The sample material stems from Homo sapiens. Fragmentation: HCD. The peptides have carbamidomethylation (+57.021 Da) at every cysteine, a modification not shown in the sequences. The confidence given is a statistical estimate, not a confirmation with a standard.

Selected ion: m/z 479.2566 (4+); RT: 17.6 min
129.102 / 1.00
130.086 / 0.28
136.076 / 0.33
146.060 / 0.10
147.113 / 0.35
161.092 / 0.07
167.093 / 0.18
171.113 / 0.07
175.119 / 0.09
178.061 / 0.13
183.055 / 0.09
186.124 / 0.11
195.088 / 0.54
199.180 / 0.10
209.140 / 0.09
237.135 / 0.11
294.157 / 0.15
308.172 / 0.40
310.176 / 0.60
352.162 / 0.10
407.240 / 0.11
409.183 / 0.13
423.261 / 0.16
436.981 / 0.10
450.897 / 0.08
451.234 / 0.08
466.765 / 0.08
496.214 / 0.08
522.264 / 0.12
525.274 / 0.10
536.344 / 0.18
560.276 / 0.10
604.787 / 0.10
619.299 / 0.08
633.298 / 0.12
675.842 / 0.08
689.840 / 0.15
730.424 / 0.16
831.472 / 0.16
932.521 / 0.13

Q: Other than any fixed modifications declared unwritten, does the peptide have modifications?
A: No modification to report.

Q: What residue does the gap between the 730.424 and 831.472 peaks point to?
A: They sit 101.048 apart, and that matches threonine (T) (residue mass 101.048).

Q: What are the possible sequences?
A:
1) IGHVDSGKSTTTGHLIYK - secure, 99%

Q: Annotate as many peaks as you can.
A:
129.102	y1-H2O
130.086	y1-NH3
136.076	imm Y
147.113	y1
167.093	int GH-CO
171.113	b2
186.124	int GK
195.088	int GH
209.140	int HV-CO
237.135	int HV
294.157	int GHV
308.172	b3
310.176	y2
352.162	int HVD
407.240	b4
409.183	int GHVD
423.261	y3
466.765	y8 2+
522.264	b5
536.344	y4
689.840	b14 2+
730.424	y6
831.472	y7
932.521	y8

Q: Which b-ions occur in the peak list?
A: b2, b3, b4, b5 and b14.